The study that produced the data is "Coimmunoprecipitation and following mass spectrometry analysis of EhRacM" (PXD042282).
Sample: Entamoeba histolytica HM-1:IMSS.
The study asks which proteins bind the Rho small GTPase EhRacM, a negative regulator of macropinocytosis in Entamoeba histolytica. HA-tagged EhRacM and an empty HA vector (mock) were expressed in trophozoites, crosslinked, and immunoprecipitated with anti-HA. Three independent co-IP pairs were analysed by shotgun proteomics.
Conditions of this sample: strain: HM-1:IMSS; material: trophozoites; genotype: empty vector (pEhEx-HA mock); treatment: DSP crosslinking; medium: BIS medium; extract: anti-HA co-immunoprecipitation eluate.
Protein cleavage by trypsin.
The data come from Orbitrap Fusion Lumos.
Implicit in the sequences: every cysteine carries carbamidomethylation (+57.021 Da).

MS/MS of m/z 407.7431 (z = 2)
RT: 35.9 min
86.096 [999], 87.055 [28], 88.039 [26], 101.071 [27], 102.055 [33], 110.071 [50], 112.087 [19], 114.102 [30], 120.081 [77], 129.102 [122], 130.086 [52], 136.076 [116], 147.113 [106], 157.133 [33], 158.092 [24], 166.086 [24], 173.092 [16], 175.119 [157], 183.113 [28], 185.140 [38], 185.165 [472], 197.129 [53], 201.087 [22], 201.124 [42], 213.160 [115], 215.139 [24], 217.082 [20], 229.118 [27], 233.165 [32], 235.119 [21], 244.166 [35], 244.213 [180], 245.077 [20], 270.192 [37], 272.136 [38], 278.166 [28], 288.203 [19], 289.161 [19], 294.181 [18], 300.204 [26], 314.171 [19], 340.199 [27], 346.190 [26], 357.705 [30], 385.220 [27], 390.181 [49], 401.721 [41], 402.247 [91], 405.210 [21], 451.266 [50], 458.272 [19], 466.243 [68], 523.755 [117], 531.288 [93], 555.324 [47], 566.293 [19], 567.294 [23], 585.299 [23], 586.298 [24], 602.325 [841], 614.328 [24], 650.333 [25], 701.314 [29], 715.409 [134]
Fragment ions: 175.119 is y1+ +R, 289.161 is y2+ +N, 402.247 is y3+ +L, 531.288 is y4+ +E, 602.325 is y5+ +A, 715.409 is y6+ +I, 213.160 is b2+ +VI, 158.092 is y1-NH3+, 272.136 is y2-NH3+, 385.220 is y3-NH3+, 585.299 is y5-NH3+, 185.165 is a2+, 173.092 is int(AE-CO), 201.087 is int(AE), 314.171 is int(IAE), 86.096 is immonium L/I, 87.055 is immonium N, 102.055 is immonium E, 112.087 is immonium R-NH3
Rank 1: VIAELNR
How sure: firm
Mods: none; Chemical formula: C35H63N11O11; Matched intensity: 62%; Backbone bonds with an ion: 6 of 6; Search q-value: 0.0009; Protein: Chromosome partition protein, putative (EHI_155530, C4LWA4); Observed mass: 813.472 Da; Stretches of unproven order: none